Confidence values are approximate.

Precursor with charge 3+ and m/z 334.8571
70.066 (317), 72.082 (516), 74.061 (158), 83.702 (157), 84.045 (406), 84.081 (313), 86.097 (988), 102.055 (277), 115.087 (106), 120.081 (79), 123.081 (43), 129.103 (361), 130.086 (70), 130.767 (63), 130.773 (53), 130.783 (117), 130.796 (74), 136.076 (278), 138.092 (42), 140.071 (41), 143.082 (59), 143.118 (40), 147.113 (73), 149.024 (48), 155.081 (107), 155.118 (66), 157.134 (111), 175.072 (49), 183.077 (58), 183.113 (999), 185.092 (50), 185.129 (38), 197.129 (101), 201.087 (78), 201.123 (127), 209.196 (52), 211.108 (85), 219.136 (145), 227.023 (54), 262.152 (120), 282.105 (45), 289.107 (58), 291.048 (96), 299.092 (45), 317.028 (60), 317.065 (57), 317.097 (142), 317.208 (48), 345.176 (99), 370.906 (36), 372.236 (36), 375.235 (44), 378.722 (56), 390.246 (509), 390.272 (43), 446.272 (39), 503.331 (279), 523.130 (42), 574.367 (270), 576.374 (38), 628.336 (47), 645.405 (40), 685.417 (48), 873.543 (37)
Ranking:
1. EVEAAISRK 99%
PTMs: none; Theoretical neutral mass: 1001.5506 Da; Precursor mass error: -1.1 ppm; From protein: Targeting protein for Xklp2 (TPX2, Q9ULW0); Measured neutral mass: 1001.549 Da; Residues the ladder does not order: E1-E3, S7-R8
Fragment annotation: V immonium at 72.08, y(1)++ at 74.06, E-H2O immonium at 84.05, K-NH3 immonium at 84.08, L/I immonium at 86.10, a(1) at 102.06, y(1)-H2O at 129.10, y(1)-NH3 at 130.09, y(1) at 147.11, a(2) at 201.12, b(2)-H2O at 211.11, y(3)-H2O at 372.24, y(7)-H2O++ at 378.72, y(3) at 390.25, y(4) at 503.33, y(5) at 574.37, y(6) at 645.41

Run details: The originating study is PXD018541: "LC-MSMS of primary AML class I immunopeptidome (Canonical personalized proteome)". The biological source of the sample is Homo sapiens. Sample conditions: material: leukemic blasts; clinical group: acute myeloid leukemia; extract: MHC class I peptides. Was there a digestion step? No, the peptides were measured without protease treatment. What were the spectra measured on? Q Exactive HF.